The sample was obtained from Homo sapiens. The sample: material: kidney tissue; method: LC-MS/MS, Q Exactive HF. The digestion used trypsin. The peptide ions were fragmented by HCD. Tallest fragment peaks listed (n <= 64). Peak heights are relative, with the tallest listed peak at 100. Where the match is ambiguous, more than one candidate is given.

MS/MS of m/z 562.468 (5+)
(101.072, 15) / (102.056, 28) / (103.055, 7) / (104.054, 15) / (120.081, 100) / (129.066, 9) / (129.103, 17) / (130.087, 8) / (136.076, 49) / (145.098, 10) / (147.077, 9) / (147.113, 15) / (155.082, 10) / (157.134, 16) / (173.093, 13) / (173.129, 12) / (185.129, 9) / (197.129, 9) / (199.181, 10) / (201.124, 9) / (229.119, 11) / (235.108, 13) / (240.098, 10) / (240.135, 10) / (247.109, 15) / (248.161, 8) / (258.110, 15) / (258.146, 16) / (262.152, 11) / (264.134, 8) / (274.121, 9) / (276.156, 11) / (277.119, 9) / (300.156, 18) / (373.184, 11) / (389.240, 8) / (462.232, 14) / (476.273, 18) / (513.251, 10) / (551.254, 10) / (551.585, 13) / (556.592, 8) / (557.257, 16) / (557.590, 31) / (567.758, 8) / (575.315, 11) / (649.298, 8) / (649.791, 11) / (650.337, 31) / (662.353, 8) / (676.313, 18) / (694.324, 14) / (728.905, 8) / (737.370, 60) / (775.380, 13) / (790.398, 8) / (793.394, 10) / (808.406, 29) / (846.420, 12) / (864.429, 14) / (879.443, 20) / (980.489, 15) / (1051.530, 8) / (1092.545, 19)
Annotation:
y1 147.113
y2 276.156
y3 389.240
y4 476.273
y6 650.337
y7 737.370
y8 808.406
y9 879.443
y10 980.489
y11 1051.530
b2 258.146
b5 694.324
b6 793.394
b7 864.429
b9 1092.545
y1-H2O 129.103
y1-NH3 130.087
y8-H2O 790.398
b2-H2O 240.135
b4-H2O 513.251
b5-H2O 676.313
b6-H2O 775.380
b7-H2O 846.420
a1 102.056
int(AT-CO) 145.098
int(AT-H2O) 155.082
int(AL-CO) 157.134
int(AT) 173.093
int(SL-CO) 173.129
int(AL) 185.129
int(SL) 201.124
int(LD) 229.119
int(EQ-H2O) 240.098
int(EQ) 258.110
int(LC(+57.02)) 274.121
int(FE) 277.119
int(ALD) 300.156
Q immonium 101.072
M immonium 104.054
F immonium 120.081
Y immonium 136.076
Matches: {"EKLC(+57.02)YVALDFEQEMATAASSSSLEK via the M+1 peak": 0.90}
PTMs: carbamidomethylation on C4
Calculated monoisotopic mass: 2806.3041 Da
Bond coverage: 15 of 24